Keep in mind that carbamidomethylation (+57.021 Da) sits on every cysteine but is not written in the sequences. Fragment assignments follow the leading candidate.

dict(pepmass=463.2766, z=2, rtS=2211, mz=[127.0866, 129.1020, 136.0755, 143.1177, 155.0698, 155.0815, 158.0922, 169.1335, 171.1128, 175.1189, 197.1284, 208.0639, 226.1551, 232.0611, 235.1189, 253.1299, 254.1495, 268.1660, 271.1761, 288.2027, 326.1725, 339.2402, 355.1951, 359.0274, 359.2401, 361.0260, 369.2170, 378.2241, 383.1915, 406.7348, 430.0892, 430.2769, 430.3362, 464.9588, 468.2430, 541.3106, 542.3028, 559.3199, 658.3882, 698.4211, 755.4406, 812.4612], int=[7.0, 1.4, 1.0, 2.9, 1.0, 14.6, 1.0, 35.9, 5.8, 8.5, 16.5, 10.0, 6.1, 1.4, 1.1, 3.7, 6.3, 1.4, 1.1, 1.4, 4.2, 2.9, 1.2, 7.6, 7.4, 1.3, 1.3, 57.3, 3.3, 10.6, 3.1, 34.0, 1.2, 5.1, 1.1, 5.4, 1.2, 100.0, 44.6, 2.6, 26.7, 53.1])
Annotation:
  559.3199 y5
  378.2241 y7^2
  812.4612 y8
  658.3882 y6
  169.1335 int PV-28
  430.2769 y4
  755.4406 y7
  197.1284 int PV
  155.0815 int GP
  406.7348 y8^2
  175.1189 y1
  359.2401 y3
  127.0866 int GP-28
  254.1495 int GPV
  171.1128 b2
  541.3106 y5-18
  326.1725 int PVE
  383.1915 int GPVE
  143.1177 a2
  288.2027 y2
  268.1660 b3
  369.2170 y7-18^2
  271.1761 y2-17
  468.2430 int PVEAA
  158.0922 y1-17
Proposed sequence: IGPVEAAIR
Match confidence: near certain, 99%
Modifications: none
Elemental formula: C41H72N12O12
Calculated monoisotopic mass: 924.5393 Da
Precursor mass error: -0.7 ppm
Explained intensity: 90%
Bonds covered: 8 of 8
Protein's organism: Homo sapiens
Precursor neutral mass: 924.539 Da
Residues the ladder does not order: none

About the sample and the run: organism=Homo sapiens. How were the ions fragmented? By HCD.